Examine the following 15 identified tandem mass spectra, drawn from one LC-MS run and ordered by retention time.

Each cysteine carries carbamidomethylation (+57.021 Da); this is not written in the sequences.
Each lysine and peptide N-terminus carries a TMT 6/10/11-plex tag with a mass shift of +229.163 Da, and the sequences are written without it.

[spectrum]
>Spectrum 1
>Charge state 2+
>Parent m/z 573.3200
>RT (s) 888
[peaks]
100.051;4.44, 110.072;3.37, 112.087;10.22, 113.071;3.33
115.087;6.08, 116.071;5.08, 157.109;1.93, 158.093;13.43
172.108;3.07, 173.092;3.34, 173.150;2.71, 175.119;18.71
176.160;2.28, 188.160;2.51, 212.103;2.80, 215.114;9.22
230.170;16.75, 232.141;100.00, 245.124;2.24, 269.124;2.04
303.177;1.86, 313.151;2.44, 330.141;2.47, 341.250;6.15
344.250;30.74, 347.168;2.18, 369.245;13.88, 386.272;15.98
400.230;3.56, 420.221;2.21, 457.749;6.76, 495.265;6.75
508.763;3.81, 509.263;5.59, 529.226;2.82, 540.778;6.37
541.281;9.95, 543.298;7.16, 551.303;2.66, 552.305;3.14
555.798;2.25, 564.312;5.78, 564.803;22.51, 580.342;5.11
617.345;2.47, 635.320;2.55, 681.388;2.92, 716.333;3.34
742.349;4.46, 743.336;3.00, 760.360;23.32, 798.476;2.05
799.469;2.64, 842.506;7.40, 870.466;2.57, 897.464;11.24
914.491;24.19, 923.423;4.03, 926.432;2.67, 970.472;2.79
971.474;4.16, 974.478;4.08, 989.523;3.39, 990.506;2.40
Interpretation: RPNTTDGR
ID confidence: fairly confident, 90%
PTMs: only the fixed ones
Peak labels: 112.087 = imm R-NH3, 157.109 = y1-H2O, 158.093 = y1-NH3, 175.119 = y1, 212.103 = internal PN, 215.114 = y2-NH3, 230.170 = tag ion, 232.141 = y2, 313.151 = internal PNT, 330.141 = y3-NH3, 347.168 = y3, 386.272 = b1, 457.749 = b6++, 529.226 = internal PNTTD, 564.312 = precursor-H2O++, 564.803 = precursor-NH3++, 580.342 = b3-NH3, 681.388 = b4-NH3, 742.349 = y7-H2O, 743.336 = y7-NH3, 760.360 = y7, 799.469 = b5, 897.464 = b6-NH3, 914.491 = b6

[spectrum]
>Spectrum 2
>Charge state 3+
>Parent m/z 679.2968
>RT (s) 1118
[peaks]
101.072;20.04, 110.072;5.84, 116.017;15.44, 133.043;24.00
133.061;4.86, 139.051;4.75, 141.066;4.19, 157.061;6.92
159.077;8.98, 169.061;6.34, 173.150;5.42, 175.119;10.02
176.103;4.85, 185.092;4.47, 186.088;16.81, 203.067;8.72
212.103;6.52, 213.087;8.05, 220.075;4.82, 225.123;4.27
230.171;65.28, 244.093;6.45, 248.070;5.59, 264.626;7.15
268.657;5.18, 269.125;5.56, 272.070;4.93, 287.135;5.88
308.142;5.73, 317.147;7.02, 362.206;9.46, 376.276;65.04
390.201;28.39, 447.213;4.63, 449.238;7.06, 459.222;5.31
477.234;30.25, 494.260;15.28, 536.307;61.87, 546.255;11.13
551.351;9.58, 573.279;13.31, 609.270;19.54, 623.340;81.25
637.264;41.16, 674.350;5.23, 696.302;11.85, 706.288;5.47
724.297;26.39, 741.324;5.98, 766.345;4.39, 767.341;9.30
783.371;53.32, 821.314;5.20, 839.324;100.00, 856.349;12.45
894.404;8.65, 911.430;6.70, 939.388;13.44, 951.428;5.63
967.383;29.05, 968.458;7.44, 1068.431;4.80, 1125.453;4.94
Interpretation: CSCSDQTGQCSCK
ID confidence: confident, 99%
PTMs: only the fixed ones
Peak labels: 101.072 = imm Q, 133.043 = imm C(cam), 141.066 = internal TG-H2O, 159.077 = internal TG, 186.088 = internal GQ, 203.067 = internal SD, 220.075 = internal SC-CO, 230.171 = tag ion, 244.093 = internal DQ, 248.070 = internal SC, 268.657 = y2++, 269.125 = internal QTG-H2O, 287.135 = internal QTG, 362.206 = a1, 376.276 = y1, 390.201 = b1, 447.213 = y5-H2O++, 449.238 = a2, 459.222 = b2-H2O, 477.234 = b2, 536.307 = y2, 609.270 = a3, 623.340 = y3, 637.264 = b3, 696.302 = a4, 706.288 = b4-H2O, 724.297 = b4, 766.345 = y4-NH3, 783.371 = y4, 821.314 = b5-H2O, 839.324 = b5, 894.404 = y5-NH3, 911.430 = y5, 939.388 = a6, 951.428 = y6-NH3, 967.383 = b6, 968.458 = y6, 1068.431 = b7, 1125.453 = b8

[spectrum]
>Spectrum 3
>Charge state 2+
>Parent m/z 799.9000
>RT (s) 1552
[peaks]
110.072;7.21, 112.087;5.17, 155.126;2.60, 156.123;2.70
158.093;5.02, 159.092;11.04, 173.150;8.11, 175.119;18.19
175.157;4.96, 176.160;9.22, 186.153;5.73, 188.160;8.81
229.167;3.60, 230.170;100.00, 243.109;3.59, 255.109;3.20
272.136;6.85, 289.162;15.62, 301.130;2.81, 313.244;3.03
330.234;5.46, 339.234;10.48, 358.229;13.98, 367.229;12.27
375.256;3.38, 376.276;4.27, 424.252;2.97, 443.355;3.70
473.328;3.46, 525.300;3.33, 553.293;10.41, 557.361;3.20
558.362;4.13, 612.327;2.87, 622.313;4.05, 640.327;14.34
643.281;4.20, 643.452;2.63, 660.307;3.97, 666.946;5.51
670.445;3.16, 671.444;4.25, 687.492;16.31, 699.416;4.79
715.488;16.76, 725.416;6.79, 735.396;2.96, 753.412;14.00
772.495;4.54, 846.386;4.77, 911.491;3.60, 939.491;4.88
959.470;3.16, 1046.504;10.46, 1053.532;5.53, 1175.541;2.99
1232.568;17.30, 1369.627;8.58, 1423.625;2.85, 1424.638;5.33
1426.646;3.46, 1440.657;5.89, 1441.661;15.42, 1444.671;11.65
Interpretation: HGESLWNQENR
ID confidence: confident, 99%
PTMs: only the fixed ones
Peak labels: 110.072 = imm H, 112.087 = imm R-NH3, 158.093 = y1-NH3, 159.092 = imm W, 175.119 = y1, 230.170 = tag ion, 272.136 = y2-NH3, 289.162 = y2, 339.234 = a1, 367.229 = b1, 424.252 = b2, 525.300 = a3, 553.293 = b3, 612.327 = a4, 622.313 = b4-H2O, 640.327 = b4, 643.281 = y5-NH3, 660.307 = y5, 725.416 = a5, 735.396 = b5-H2O, 753.412 = b5, 846.386 = y6, 911.491 = a6, 939.491 = b6, 959.470 = y7, 1046.504 = y8, 1053.532 = b7, 1175.541 = y9, 1232.568 = y10

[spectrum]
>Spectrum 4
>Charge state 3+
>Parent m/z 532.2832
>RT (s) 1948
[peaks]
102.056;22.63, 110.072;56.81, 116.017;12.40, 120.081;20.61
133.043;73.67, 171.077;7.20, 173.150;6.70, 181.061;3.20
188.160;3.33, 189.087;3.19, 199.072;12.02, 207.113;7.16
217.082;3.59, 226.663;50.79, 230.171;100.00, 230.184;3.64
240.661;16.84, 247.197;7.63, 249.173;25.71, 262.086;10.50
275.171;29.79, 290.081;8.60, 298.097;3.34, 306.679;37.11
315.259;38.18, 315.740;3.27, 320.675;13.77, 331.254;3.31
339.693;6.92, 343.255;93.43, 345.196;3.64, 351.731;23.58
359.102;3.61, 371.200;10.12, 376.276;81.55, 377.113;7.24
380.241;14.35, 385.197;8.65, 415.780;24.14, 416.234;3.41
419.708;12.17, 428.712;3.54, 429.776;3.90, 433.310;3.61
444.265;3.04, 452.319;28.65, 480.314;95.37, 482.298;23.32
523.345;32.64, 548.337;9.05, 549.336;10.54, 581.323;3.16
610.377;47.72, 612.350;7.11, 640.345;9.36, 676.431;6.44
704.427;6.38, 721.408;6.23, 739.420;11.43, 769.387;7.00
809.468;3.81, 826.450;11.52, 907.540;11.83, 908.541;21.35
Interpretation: LHCESESFK
ID confidence: confident, 99%
PTMs: only the fixed ones
Peak labels: 102.056 = imm E, 110.072 = imm H, 120.081 = imm F, 133.043 = imm C(cam), 189.087 = internal ES-CO, 199.072 = internal ES-H2O, 217.082 = internal ES, 230.171 = tag ion, 240.661 = b2++, 262.086 = internal CE-CO, 290.081 = internal CE, 298.097 = internal HC, 315.259 = a1, 320.675 = b3++, 343.255 = b1, 359.102 = internal CES-H2O, 376.276 = y1, 377.113 = internal CES, 385.197 = b4++, 419.708 = b5-H2O++, 428.712 = b5++, 452.319 = a2, 480.314 = b2, 523.345 = y2, 610.377 = y3, 612.350 = a3, 640.345 = b3, 721.408 = y4-H2O, 739.420 = y4, 769.387 = b4, 826.450 = y5

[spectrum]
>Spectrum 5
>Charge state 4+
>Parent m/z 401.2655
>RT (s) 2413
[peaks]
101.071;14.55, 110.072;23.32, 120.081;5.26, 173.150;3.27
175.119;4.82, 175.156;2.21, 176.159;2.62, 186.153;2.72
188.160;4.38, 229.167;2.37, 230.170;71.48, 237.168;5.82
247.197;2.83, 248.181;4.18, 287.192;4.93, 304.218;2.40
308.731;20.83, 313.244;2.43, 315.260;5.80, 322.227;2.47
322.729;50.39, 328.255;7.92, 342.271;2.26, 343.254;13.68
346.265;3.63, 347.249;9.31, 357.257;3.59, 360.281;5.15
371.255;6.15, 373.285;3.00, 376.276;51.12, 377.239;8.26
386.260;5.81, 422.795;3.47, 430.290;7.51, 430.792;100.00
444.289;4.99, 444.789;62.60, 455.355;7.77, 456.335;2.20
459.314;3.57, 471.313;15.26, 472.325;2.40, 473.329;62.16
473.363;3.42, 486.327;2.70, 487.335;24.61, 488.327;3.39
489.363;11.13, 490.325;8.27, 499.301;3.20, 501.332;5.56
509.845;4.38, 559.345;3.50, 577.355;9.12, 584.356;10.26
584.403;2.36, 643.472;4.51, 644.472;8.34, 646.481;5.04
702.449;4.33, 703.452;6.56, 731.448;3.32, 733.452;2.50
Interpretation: GKPFIQPK
ID confidence: confident, 99%
PTMs: only the fixed ones
Peak labels: 101.071 = imm Q, 120.081 = imm F, 230.170 = tag ion, 237.168 = y2++, 287.192 = b1, 322.729 = b2++, 371.255 = b3++, 376.276 = y1, 444.789 = b4++, 473.329 = y2, 501.332 = b5++, 584.356 = y3-NH3

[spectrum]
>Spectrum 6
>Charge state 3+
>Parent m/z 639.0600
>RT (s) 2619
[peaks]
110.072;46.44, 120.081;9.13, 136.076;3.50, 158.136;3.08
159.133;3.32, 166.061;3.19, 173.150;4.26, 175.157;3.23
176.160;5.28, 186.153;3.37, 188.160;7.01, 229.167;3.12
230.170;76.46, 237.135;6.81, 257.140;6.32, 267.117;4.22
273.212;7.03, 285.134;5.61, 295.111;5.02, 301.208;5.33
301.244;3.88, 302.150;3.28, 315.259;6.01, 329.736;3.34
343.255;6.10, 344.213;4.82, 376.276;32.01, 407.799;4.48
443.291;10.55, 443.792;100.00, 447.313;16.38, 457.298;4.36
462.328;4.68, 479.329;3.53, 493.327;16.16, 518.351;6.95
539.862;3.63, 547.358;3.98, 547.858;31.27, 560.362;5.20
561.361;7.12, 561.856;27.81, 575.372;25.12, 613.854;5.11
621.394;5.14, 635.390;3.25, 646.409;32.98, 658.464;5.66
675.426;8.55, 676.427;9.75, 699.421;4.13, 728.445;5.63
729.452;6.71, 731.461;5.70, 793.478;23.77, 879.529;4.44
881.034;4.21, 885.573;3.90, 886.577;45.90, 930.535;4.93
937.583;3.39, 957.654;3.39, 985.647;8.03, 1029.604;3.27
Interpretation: AKLDVHFAGAAK
ID confidence: fairly confident, 90%
PTMs: only the fixed ones
Peak labels: 110.072 = imm H, 120.081 = imm F, 230.170 = tag ion, 237.135 = internal VH, 257.140 = internal HF-CO, 273.212 = a1, 285.134 = internal HF, 301.208 = b1, 329.736 = b2++, 376.276 = y1, 443.792 = b4++, 447.313 = y2, 493.327 = b5++, 518.351 = y3, 561.856 = b6++, 575.372 = y4, 635.390 = b7++, 646.409 = y5, 658.464 = b2, 699.421 = b9++, 793.478 = y6, 886.577 = b4, 930.535 = y7, 957.654 = a5, 985.647 = b5, 1029.604 = y8

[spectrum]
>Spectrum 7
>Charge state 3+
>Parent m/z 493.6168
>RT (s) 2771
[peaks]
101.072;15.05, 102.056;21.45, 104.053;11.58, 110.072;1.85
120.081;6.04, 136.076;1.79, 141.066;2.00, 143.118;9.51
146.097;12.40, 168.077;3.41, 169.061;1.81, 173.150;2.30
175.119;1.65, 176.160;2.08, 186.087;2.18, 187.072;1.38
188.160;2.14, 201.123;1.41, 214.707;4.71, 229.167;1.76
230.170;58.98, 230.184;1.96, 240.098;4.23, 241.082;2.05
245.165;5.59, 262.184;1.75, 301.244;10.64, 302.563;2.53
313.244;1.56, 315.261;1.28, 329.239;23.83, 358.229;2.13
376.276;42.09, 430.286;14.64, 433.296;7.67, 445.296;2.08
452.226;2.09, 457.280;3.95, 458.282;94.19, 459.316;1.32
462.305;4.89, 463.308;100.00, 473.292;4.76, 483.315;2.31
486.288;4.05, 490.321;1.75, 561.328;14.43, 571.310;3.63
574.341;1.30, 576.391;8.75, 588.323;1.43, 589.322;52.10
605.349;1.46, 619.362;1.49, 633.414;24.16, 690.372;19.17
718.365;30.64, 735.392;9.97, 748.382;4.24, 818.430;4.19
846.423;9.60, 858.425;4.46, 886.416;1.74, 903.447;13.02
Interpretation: VEMEQGLSK
ID confidence: confident, 99%
PTMs: only the fixed ones
Peak labels: 101.072 = imm Q, 102.056 = imm E, 104.053 = imm M, 186.087 = internal QG, 201.123 = internal LS, 230.170 = tag ion, 301.244 = a1, 329.239 = b1, 376.276 = y1, 430.286 = a2, 445.296 = y2-H2O, 458.282 = b2, 463.308 = y2, 561.328 = a3, 571.310 = b3-H2O, 576.391 = y3, 589.322 = b3, 633.414 = y4, 690.372 = a4, 718.365 = b4, 818.430 = a5, 846.423 = b5, 886.416 = b6-NH3, 903.447 = b6

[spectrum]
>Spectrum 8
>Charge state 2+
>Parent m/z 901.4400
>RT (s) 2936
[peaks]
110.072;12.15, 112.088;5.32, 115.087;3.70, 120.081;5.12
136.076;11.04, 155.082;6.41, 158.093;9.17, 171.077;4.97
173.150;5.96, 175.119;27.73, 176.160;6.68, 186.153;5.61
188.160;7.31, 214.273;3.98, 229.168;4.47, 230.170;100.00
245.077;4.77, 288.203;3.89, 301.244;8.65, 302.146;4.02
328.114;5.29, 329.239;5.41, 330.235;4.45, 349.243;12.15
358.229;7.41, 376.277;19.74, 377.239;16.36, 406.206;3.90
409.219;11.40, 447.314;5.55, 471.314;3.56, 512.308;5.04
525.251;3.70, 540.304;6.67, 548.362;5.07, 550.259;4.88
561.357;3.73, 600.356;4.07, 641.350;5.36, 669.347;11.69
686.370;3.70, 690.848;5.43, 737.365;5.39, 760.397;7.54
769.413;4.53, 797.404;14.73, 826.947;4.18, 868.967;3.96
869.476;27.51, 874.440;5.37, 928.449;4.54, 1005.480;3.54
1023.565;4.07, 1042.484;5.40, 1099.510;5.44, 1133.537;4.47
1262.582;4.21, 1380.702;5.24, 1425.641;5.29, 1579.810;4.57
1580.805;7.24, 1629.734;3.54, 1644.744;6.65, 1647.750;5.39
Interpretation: FYEQMNGPVTSGSR
ID confidence: confident, 99%
PTMs: only the fixed ones
Peak labels: 112.088 = imm R-NH3, 120.081 = imm F, 136.076 = imm Y, 158.093 = y1-NH3, 175.119 = y1, 230.170 = tag ion, 302.146 = y3-NH3, 349.243 = a1, 377.239 = b1, 406.206 = y4, 512.308 = a2, 540.304 = b2, 641.350 = a3, 669.347 = b3, 760.397 = y8, 769.413 = a4, 797.404 = b4, 874.440 = y9, 928.449 = b5, 1005.480 = y10, 1042.484 = b6, 1099.510 = b7, 1133.537 = y11, 1262.582 = y12, 1425.641 = y13

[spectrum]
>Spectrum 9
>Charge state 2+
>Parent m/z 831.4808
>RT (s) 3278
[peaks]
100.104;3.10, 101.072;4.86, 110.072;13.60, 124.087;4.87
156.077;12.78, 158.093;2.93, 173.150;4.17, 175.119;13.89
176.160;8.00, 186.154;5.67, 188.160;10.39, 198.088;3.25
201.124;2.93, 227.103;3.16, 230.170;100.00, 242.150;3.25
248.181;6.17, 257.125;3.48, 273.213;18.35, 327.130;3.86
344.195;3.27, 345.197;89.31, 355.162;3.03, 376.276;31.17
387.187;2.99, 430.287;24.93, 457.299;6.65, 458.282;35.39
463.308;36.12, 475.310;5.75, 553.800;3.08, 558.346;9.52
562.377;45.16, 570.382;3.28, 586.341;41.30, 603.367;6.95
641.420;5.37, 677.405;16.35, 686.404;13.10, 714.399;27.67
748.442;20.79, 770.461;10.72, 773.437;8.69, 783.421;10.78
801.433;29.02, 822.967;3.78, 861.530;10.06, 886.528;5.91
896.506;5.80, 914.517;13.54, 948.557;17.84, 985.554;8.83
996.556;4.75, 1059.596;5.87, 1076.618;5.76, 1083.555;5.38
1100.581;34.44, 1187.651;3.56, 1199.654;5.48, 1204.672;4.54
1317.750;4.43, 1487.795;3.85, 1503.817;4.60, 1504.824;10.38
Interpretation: DIQQSLADVSK
ID confidence: confident, 99%
PTMs: only the fixed ones
Peak labels: 101.072 = imm Q, 201.124 = internal SL, 230.170 = tag ion, 242.150 = internal IQ, 257.125 = internal QQ, 345.197 = b1, 376.276 = y1, 387.187 = internal SLAD, 430.287 = a2, 458.282 = b2, 463.308 = y2, 558.346 = a3, 562.377 = y3, 586.341 = b3, 677.405 = y4, 686.404 = a4, 714.399 = b4, 748.442 = y5, 773.437 = a5, 783.421 = b5-H2O, 801.433 = b5, 822.967 = precursor-NH3++, 861.530 = y6, 896.506 = b6-H2O, 914.517 = b6, 948.557 = y7, 985.554 = b7, 1059.596 = y8-NH3, 1076.618 = y8, 1083.555 = b8-NH3, 1100.581 = b8, 1187.651 = y9-NH3, 1199.654 = b9, 1204.672 = y9, 1317.750 = y10

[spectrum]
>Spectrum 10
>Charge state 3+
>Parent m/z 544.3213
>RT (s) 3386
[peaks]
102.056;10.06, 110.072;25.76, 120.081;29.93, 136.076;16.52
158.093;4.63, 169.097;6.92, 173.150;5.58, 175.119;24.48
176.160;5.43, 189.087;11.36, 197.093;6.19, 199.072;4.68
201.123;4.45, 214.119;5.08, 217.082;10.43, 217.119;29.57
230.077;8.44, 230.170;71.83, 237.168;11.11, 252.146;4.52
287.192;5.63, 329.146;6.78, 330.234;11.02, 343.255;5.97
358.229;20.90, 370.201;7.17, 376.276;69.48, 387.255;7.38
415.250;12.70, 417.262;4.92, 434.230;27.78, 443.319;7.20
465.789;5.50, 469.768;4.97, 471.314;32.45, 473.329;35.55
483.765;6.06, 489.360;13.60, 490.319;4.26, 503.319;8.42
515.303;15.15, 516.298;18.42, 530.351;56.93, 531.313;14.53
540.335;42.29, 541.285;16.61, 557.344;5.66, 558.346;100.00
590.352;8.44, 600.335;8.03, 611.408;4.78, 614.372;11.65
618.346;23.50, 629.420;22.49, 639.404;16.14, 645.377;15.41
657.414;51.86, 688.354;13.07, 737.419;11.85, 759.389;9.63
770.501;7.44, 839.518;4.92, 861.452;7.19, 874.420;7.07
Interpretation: GALSVISEDGPK
ID confidence: confident, 99%
PTMs: only the fixed ones
Peak labels: 102.056 = imm E, 189.087 = internal SE-CO, 199.072 = internal SE-H2O, 201.123 = internal LS, 217.082 = internal SE, 230.170 = tag ion, 237.168 = y2++, 287.192 = b1, 330.234 = a2, 358.229 = b2, 376.276 = y1, 443.319 = a3, 471.314 = b3, 473.329 = y2, 530.351 = y3, 540.335 = b4-H2O, 558.346 = b4, 629.420 = a5, 639.404 = b5-H2O, 645.377 = y4, 657.414 = b5, 770.501 = b6, 839.518 = b7-H2O, 861.452 = y6

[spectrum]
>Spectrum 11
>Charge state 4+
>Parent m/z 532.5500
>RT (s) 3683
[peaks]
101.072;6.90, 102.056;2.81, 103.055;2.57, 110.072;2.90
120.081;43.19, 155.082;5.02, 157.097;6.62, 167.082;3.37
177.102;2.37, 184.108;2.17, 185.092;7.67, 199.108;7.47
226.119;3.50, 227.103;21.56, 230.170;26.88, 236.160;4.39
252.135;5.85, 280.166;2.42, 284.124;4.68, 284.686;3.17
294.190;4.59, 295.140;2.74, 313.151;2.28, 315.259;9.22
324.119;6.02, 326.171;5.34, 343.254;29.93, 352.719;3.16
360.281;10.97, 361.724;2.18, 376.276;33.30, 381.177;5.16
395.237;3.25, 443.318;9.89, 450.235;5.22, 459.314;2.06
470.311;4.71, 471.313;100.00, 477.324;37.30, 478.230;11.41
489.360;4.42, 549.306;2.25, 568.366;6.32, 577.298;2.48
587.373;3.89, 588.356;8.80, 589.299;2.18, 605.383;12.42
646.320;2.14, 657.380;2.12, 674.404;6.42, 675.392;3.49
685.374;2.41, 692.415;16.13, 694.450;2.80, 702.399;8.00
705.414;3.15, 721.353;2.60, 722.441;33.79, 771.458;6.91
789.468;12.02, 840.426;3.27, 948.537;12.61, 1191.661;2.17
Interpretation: LQPPGPEVSGFPSQTK
ID confidence: fairly confident, 90%
PTMs: only the fixed ones
Peak labels: 101.072 = imm Q, 102.056 = imm E, 120.081 = imm F, 155.082 = internal PG, 157.097 = internal PS-CO, 167.082 = internal PS-H2O, 185.092 = internal PS, 199.108 = internal PE-CO, 226.119 = internal QP, 227.103 = internal PE, 230.170 = tag ion, 252.135 = internal PPG, 284.124 = internal GPE, 294.190 = y3-H2O++, 295.140 = internal PSQ-H2O, 313.151 = internal PSQ, 315.259 = a1, 326.171 = internal PEV, 343.254 = b1, 376.276 = y1, 381.177 = internal PGPE, 395.237 = y5++, 443.318 = a2, 459.314 = y2-H2O, 471.313 = b2, 477.324 = y2, 478.230 = internal PPGPE, 568.366 = b3, 577.298 = internal PPGPEV, 587.373 = y3-H2O, 588.356 = y3-NH3, 605.383 = y3, 674.404 = y4-H2O, 675.392 = y4-NH3, 692.415 = y4, 694.450 = a5, 705.414 = b5-NH3, 722.441 = b5, 771.458 = y5-H2O, 789.468 = y5, 948.537 = b7, 1191.661 = b10

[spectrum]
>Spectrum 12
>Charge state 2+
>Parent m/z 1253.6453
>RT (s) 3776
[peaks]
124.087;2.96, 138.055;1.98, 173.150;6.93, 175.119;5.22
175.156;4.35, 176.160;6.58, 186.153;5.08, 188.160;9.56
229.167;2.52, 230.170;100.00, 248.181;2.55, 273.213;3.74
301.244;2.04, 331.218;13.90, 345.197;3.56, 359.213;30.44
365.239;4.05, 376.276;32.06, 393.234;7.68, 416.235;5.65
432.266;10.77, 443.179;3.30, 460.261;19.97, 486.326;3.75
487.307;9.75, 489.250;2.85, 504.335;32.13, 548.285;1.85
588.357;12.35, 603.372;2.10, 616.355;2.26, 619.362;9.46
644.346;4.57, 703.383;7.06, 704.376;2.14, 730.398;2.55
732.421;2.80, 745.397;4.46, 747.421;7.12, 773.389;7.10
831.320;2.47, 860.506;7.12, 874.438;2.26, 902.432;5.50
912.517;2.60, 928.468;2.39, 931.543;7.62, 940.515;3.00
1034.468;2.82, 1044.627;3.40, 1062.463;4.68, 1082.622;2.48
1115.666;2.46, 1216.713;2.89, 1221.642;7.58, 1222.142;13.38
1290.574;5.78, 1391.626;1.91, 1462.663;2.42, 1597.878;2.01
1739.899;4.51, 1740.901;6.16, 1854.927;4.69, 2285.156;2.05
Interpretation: ETPSEECLDTALALQDQK
ID confidence: confident, 99%
PTMs: only the fixed ones
Peak labels: 230.170 = tag ion, 331.218 = a1, 359.213 = b1, 376.276 = y1, 432.266 = a2, 443.179 = internal PSEE, 460.261 = b2, 486.326 = y2-H2O, 487.307 = y2-NH3, 504.335 = y2, 616.355 = a4, 619.362 = y3, 644.346 = b4, 730.398 = y4-NH3, 745.397 = a5, 747.421 = y4, 773.389 = b5, 860.506 = y5, 874.438 = a6, 902.432 = b6, 931.543 = y6, 1034.468 = a7, 1044.627 = y7, 1062.463 = b7, 1115.666 = y8, 1216.713 = y9, 1290.574 = b9, 1391.626 = b10, 1462.663 = b11

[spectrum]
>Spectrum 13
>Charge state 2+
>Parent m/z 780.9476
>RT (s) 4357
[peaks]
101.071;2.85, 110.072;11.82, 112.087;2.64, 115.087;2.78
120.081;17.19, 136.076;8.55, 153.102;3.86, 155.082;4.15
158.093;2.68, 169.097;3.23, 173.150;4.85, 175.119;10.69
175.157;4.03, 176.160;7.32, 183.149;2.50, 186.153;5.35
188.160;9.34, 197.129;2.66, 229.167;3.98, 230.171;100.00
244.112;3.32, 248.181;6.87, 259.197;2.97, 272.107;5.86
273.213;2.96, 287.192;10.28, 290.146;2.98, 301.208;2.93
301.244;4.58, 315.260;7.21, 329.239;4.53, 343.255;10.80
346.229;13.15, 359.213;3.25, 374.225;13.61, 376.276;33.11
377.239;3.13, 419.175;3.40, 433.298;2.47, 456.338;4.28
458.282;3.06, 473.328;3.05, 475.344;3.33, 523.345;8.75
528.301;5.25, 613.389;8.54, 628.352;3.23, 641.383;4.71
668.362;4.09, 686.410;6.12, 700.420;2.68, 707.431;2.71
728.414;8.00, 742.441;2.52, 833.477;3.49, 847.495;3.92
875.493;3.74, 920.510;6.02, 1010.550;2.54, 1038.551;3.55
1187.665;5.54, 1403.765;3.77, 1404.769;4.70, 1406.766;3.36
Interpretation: GSPGLSFYFK
ID confidence: confident, 99%
PTMs: only the fixed ones
Peak labels: 120.081 = imm F, 136.076 = imm Y, 230.171 = tag ion, 259.197 = a1, 287.192 = b1, 346.229 = a2, 374.225 = b2, 376.276 = y1, 523.345 = y2, 528.301 = b4, 613.389 = a5, 641.383 = b5, 686.410 = y3, 700.420 = a6, 728.414 = b6, 833.477 = y4, 920.510 = y5, 1010.550 = a8, 1038.551 = b8, 1187.665 = y8

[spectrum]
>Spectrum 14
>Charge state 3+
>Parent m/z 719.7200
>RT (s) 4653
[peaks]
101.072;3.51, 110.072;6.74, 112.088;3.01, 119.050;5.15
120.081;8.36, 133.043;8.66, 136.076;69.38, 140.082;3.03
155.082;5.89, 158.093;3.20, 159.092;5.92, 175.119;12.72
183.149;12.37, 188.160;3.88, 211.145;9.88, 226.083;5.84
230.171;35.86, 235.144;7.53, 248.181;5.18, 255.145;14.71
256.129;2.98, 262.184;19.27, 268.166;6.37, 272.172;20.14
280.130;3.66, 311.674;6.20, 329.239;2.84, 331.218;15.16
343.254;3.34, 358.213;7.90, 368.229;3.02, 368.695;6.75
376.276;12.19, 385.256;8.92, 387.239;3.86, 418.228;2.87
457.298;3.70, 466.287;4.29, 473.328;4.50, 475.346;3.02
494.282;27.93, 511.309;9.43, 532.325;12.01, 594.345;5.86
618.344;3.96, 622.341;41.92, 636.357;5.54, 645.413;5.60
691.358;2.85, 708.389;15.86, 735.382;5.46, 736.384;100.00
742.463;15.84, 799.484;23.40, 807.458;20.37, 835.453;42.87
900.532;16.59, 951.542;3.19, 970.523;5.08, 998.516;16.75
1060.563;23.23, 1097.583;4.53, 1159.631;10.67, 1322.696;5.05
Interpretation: TYQNVYVCTGPLFLPR
ID confidence: confident, 99%
PTMs: only the fixed ones
Peak labels: 101.072 = imm Q, 112.088 = imm R-NH3, 120.081 = imm F, 133.043 = imm C(cam), 136.076 = imm Y, 155.082 = internal GP, 158.093 = y1-NH3, 175.119 = y1, 183.149 = internal PL-CO, 211.145 = internal PL, 230.171 = tag ion, 255.145 = y2-NH3, 256.129 = internal TGP, 268.166 = internal GPL, 272.172 = y2, 331.218 = b1, 358.213 = internal PLF, 368.229 = y3-NH3, 385.256 = y3, 466.287 = a2, 494.282 = b2, 532.325 = y4, 594.345 = a3, 622.341 = b3, 645.413 = y5, 708.389 = a4, 736.384 = b4, 742.463 = y6, 799.484 = y7, 807.458 = a5, 835.453 = b5, 900.532 = y8, 970.523 = a6, 998.516 = b6, 1060.563 = y9, 1097.583 = b7, 1159.631 = y10, 1322.696 = y11

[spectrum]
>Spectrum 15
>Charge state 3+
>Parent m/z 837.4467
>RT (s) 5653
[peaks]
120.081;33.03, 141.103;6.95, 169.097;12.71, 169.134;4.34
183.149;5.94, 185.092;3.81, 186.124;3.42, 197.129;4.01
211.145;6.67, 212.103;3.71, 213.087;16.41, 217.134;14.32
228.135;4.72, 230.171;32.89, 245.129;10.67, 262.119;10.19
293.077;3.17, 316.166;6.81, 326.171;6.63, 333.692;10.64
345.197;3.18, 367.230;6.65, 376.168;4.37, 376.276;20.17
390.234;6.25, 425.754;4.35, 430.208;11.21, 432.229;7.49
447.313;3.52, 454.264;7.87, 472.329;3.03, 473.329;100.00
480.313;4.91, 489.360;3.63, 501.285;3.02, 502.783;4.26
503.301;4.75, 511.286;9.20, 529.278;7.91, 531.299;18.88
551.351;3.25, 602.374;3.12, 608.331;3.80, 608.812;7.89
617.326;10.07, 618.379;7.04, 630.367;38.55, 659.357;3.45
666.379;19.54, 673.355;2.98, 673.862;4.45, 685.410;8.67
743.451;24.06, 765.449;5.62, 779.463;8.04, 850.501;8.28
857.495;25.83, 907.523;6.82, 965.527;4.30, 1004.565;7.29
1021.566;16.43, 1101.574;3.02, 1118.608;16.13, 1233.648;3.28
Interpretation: DSVVLNFNPFMAFNPDPK
ID confidence: confident, 99%
PTMs: only the fixed ones
Peak labels: 120.081 = imm F, 185.092 = internal PD-CO, 212.103 = internal NP, 213.087 = internal PD, 217.134 = internal PF-CO, 228.135 = internal LN, 230.171 = tag ion, 245.129 = internal PF, 262.119 = internal NF, 345.197 = b1, 376.168 = internal PFM, 376.276 = y1, 430.208 = internal AFNP, 432.229 = b2, 473.329 = y2, 503.301 = a3, 531.299 = b3, 602.374 = a4, 630.367 = b4, 685.410 = y4, 743.451 = b5, 857.495 = b6, 1004.565 = b7, 1101.574 = b8-NH3, 1118.608 = b8

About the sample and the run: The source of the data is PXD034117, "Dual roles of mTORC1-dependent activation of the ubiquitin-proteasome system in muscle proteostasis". Source organism: Mus musculus. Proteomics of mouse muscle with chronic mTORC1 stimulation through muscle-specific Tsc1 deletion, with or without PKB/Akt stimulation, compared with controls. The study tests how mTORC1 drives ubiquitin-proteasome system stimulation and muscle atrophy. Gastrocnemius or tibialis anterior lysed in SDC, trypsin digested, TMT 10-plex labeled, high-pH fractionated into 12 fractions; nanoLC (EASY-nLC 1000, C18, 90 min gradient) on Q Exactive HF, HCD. Experimental condition: material: skeletal muscle. Protein digestion was performed with trypsin. Acquired on Q Exactive HF.